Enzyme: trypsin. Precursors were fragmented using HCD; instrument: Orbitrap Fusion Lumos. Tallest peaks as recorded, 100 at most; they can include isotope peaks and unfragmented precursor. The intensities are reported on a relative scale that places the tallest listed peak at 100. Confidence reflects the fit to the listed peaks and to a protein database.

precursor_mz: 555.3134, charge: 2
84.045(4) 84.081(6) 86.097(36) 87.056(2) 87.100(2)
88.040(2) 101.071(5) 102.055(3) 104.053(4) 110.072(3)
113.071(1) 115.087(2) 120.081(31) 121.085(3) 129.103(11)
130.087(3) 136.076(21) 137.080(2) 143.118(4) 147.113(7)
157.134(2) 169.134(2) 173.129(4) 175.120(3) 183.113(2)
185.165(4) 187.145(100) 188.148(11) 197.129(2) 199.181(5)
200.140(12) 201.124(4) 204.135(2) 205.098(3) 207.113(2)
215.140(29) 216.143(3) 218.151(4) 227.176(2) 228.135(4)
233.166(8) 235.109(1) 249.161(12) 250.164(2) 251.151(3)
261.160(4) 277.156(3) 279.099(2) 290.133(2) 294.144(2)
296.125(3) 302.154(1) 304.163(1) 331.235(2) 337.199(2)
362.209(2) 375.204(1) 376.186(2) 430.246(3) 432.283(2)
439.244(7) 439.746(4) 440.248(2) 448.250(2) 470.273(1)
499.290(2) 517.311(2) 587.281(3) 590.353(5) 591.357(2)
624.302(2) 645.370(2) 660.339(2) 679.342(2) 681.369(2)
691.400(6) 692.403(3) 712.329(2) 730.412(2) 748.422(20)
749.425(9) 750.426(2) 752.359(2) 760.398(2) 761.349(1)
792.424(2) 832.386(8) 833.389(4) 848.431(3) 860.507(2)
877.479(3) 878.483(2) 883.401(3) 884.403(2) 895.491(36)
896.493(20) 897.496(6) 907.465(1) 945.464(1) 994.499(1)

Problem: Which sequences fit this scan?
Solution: TLFGTGTTIAK, probability 99%

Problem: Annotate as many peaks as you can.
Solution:
ion	m/z
y1 +K	147.11
y2 +A	218.15
y3 +I	331.24
y4 +T	432.28
y6 +GT	590.35
y7 +T	691.40
y8 +G	748.42
y9 +F	895.49
y9^2+	448.25
b2 +TL	215.14
b3 +F	362.21
y1-H2O	129.10
y1-NH3	130.09
y2-H2O	200.14
y2-NH3	201.12
y7-H2O^2+	337.20
y8-H2O	730.41
y9-H2O	877.48
y9-H2O^2+	439.24
b2-H2O	197.13
b7-H2O	660.34
a2	187.15
internal-FG	205.10
internal-LF-CO	233.17
internal-LF	261.16
imm. K-NH3	84.08
imm. L/I	86.10
imm. F	120.08
imm. L/I isotope	87.10
imm. F isotope	121.09
a2 isotope	188.15
b2 isotope	216.14
y9-H2O^2+ isotope	439.75
y9-H2O^2+ 2nd isotope	440.25
y6 isotope	591.36
y7 isotope	692.40
y8 isotope	749.43
y8 2nd isotope	750.43
y9-H2O isotope	878.48
y9 isotope	896.49
y9 2nd isotope	897.50

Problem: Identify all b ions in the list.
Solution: b2 and b3.